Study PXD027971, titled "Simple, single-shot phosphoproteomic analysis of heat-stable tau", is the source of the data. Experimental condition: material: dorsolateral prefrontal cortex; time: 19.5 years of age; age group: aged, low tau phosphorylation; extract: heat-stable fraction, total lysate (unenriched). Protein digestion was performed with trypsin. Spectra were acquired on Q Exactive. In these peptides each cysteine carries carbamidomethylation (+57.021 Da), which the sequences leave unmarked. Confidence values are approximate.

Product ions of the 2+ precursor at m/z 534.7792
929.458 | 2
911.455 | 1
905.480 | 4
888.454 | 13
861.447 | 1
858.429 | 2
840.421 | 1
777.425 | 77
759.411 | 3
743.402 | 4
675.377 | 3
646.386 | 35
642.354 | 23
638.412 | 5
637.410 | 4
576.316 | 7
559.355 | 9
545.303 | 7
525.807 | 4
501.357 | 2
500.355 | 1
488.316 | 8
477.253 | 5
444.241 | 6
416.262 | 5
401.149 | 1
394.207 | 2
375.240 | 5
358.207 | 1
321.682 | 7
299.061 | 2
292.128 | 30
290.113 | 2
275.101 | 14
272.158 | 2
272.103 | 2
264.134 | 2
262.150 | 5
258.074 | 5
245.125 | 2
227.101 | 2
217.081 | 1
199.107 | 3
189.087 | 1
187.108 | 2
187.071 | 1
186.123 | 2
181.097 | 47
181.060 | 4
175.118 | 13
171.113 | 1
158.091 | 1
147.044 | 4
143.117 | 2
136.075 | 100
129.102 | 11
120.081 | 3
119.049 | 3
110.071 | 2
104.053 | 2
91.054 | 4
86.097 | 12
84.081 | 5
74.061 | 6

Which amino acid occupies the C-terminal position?
Arginine (R).

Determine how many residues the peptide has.
9 residues.

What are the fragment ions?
[(175.118, "y1 +R"), (262.150, "y2 +S"), (488.316, "y4 +LL"), (559.355, "y5 +A"), (646.386, "y6 +S"), (777.425, "y7 +M"), (905.480, "y8 +Q"), (292.128, "b2 +YQ"), (158.091, "y1-NH3"), (245.125, "y2-NH3"), (358.207, "y3-NH3"), (759.411, "y7-H2O"), (888.454, "y8-NH3"), (444.241, "y8-H2O++"), (275.101, "b2-NH3"), (264.134, "a2"), (272.158, "int(SAL)"), (86.097, "imm L/I"), (104.053, "imm M"), (136.075, "imm Y")]

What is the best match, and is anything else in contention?
YQMSALLSR, probability 99%
Another precursor seems to contribute: GKGFSVVADTPELQR (3+), giving b2 186.123, y3 416.262, y4 545.303, b6 576.316, y5 642.354, b7 675.377, y6 743.402, y7 858.429, b9 861.447